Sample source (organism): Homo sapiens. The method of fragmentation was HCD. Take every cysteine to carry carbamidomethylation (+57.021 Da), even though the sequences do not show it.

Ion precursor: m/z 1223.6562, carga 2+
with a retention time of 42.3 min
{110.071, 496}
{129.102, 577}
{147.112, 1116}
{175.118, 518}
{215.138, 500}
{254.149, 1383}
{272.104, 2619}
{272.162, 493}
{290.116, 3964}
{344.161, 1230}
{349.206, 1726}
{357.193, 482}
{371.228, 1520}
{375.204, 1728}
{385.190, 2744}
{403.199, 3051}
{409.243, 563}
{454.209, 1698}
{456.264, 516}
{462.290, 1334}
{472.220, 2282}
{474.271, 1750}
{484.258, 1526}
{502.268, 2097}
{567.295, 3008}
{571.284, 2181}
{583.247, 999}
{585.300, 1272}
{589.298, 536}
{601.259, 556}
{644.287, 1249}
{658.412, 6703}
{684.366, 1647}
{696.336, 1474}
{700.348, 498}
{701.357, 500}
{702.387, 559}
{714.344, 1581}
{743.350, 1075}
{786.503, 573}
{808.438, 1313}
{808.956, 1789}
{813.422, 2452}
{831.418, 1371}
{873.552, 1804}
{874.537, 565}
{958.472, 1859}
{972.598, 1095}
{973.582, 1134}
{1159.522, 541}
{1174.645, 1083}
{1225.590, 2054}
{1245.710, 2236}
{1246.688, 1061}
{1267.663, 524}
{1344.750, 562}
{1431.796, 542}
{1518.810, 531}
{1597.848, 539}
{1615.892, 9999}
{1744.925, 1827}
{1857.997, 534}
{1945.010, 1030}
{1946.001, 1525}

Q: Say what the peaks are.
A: 1615.892 y(16)+ | 658.412 y(6)+ | 290.116 b(3)+ | 403.199 b(4)+ | 385.190 b(4)-H2O+ | 272.104 b(3)-H2O+ | 813.422 b(8)-H2O+ | 1245.710 y(12)+ | 571.284 b(6)-H2O+ | 502.268 b(5)+ | 1744.925 y(17)+ | 873.552 y(8)+ | 474.271 a(5)+ | 375.204 a(4)+ | 349.206 y(3)+ | 684.366 b(7)-H2O+ | 484.258 b(5)-H2O+ | 1946.001 y(19)+ isotope | 371.228 internal GTLV | 831.418 b(8)+ | 462.290 y(4)+ | 808.438 y(16)++ | 147.112 y(1)+ | 972.598 y(9)+ | 1174.645 y(11)+ | 1945.010 y(19)+ | 129.102 y(1)-H2O+ | 786.503 y(7)+ | 1344.750 y(13)+ | 702.387 b(7)+ | 1431.796 y(14)+ | 1597.848 y(16)-H2O+ | 589.298 b(6)+ | 1857.997 y(18)+ | 1518.810 y(15)+ | 215.138 internal TL

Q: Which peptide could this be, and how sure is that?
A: MGTLVSLEPSSVASDVSKPVLTTK [99%]

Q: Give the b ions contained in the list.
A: b3, b4, b5, b6, b7 and b8.

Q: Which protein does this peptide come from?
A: Proteasome assembly chaperone 3 (PSMG3, Q9BT73), residues 42 to 65.

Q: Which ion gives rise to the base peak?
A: The ion y(16)+ gives the peak at m/z 1615.892; it corresponds to the last 16 residues (PSSVASDVSKPVLTTK), charge 1+.